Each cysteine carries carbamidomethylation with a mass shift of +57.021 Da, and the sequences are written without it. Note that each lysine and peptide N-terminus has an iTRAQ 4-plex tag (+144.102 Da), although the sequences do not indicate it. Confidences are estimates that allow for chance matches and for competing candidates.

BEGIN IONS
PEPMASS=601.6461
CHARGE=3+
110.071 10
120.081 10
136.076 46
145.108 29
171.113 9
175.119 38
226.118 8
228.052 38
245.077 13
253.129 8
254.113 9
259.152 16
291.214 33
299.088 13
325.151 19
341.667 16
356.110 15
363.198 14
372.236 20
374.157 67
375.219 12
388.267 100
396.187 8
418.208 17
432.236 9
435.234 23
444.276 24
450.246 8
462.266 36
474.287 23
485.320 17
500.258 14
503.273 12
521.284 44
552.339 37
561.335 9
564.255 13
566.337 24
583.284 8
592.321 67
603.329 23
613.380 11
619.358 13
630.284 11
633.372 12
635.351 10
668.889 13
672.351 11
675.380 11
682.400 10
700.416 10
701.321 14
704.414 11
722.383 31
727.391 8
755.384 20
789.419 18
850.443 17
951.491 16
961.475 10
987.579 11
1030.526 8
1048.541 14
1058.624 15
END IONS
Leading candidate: GFTAAYPTQSSIPYR
Est. probability: 99%
Theoretical neutral mass: 1801.9121 Da | Backbone bonds with an ion: 10 of 14 | Protein: O(6)-methylguanine-induced apoptosis 2 (Stpg1, Q9D2F5) | Location: 30-44 | Protein's organism: Mus musculus | Observed mass: 1801.916 Da | Order not shown by the fragments: G1-T3, S11-I12, P13-Y14
Peak annotations:
592.321,b5
136.076,immonium Y
521.284,b4
175.119,y1
722.383,y6
145.108,intact tag
435.234,y3
755.384,b6
850.443,y7
418.208,y3-NH3
951.491,y8
1048.541,y9
503.273,b4-H2O
635.351,y5
120.081,immonium F
432.236,b3-H2O
450.246,b3
1030.526,y9-H2O
727.391,a6

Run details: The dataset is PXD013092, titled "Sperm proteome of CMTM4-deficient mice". Source species: Mus musculus. Recorded for this sample: material: sperm; itraq mix: Cmtm4 knockout and wild type. The proteins underwent trypsin digestion. Data acquired on Q Exactive.